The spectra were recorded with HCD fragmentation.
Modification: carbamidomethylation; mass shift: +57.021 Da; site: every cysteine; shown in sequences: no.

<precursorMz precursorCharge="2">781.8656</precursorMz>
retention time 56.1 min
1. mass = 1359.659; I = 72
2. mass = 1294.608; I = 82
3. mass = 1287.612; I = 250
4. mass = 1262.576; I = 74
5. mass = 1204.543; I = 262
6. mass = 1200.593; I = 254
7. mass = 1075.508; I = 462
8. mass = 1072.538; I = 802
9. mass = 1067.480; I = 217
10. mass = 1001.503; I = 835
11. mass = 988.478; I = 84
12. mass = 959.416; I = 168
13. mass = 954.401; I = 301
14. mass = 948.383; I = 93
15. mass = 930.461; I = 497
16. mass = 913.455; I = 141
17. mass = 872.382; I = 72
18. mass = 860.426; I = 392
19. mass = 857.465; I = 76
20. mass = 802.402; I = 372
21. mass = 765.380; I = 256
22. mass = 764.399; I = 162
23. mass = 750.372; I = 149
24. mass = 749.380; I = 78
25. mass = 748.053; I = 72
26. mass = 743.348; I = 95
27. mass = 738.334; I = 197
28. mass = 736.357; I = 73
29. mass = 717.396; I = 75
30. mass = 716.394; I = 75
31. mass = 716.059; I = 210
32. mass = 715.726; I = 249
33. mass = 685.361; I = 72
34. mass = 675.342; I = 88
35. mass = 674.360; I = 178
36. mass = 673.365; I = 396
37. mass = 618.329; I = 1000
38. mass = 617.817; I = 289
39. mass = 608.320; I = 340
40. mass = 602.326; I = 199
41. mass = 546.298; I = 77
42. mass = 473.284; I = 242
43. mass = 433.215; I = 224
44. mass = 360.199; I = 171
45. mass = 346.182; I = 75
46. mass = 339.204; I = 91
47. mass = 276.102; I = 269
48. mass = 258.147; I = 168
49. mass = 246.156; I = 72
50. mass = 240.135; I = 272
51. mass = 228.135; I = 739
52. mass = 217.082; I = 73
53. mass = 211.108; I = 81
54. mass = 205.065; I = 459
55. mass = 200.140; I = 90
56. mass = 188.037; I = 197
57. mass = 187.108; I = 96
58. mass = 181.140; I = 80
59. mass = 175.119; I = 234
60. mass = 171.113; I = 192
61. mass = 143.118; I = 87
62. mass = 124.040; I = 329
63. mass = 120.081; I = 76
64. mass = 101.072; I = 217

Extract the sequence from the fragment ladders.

From precursor m/z 781.8656 and charge 2+, the neutral mass comes to 1561.717 Da.

y fragments, read from the C-terminus, starting with one water and one proton (19.018):
y1 175.119: +156.101 = R
y2 246.156: +71.037 = A
y3 360.199: +114.043 = N
y4 473.284: +113.085 = L/I
y5 602.326: +129.042 = E
y6 673.365: +71.039 = A
y7 802.402: +129.037 = E
y8 930.461: +128.059 = Q
y9 1001.503: +71.042 = A
y10 1072.538: +71.035 = A
y11 1200.593: +128.055 = Q
y12 1287.612: +87.019 = S
From the last y ion to the intact peptide (MH+): 275.11 = tentatively F + Q, or K + M(+15.99), or M(+15.99) + Q, order unknown

Reading from the N-terminal end, the b series starts at a proton (1.007):
b2 205.065: +204.058 = tentatively G + M(+15.99), order unknown
b3 276.102: +71.037 = A

These singly charged ions give only part of the sequence: <204.058>ASQAAQEAELNAR. Each L may be isoleucine.

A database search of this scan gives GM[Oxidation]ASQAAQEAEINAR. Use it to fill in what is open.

204.058 Da is GM[Oxidation], whose residues add up to 204.057.
The whole peptide comes to 1561.715 Da, against 1561.717 measured.

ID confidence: 0.99
Explained peaks: 175.12 y1, 246.16 y2, 360.20 y3, 473.28 y4, 602.33 y5, 673.37 y6, 802.40 y7, 930.46 y8, 1001.50 y9, 1072.54 y10, 1200.59 y11, 1287.61 y12, 205.07 b2, 276.10 b3, 101.07 immonium Q